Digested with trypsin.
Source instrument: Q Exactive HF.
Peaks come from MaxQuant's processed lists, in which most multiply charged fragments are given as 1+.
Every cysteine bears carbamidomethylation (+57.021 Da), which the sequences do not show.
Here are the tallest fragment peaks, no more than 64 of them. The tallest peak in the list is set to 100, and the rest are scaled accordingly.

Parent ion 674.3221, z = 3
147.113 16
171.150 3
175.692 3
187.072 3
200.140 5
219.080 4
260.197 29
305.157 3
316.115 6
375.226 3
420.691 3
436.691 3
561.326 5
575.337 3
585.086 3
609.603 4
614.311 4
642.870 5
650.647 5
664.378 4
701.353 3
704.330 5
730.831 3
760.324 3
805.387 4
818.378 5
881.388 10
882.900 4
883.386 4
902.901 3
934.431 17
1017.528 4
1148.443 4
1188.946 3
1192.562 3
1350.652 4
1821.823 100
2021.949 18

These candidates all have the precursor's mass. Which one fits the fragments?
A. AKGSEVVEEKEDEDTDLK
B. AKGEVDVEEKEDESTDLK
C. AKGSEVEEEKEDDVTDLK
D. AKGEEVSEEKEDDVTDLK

D; AKGEEVSEEKEDDVTDLK. Count the b and y ions that match: 7 for A, 8 for B, 11 for C and 14 for D.

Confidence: 99%
Assignments:
* 1821.82 = y16
* 260.20 = y2
* 934.43 = y8
* 147.11 = y1
* 881.39 = b16^2
* 316.12 = int(GEE)
* 650.65 = y17^3
* 704.33 = y12^2
* 200.14 = b2
* 818.38 = y14^2
* 805.39 = y7
* 614.31 = b6
* 882.90 = y15^2
* 902.90 = y16-NH3^2
* 187.07 = int(GE)
* 375.23 = y3
* 575.34 = y5
* 701.35 = b7